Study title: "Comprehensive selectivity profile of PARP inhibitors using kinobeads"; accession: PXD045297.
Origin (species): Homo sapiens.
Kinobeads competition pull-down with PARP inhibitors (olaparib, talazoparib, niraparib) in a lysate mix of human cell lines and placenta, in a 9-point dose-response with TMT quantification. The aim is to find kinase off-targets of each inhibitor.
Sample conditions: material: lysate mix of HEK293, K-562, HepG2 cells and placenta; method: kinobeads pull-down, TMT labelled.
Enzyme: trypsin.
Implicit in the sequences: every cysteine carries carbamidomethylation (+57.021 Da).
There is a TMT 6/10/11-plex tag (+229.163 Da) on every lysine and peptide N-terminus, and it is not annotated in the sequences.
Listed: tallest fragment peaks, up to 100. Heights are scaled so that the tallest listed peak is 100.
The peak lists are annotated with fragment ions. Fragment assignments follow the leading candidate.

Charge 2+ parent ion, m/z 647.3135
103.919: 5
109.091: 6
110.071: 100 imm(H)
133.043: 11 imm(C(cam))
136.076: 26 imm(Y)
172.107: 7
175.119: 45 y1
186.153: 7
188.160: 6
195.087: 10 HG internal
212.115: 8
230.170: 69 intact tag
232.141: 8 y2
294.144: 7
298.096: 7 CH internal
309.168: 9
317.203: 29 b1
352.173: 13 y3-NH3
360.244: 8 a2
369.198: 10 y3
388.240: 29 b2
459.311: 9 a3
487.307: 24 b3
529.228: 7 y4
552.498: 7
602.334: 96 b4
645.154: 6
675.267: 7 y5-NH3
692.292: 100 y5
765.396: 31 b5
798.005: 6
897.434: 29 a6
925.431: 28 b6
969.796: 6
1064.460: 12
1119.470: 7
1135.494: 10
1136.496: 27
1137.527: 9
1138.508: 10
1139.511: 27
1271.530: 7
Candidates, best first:
#1 SAVDYCHGR 0.99
Modified residues: only the fixed ones
Error: -0.8 ppm
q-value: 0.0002
Protein: Serine/threonine-protein kinase SIK2 (SIK2, Q9H0K1)
Location: 128-136
Peptide ends: one end was not made by the enzyme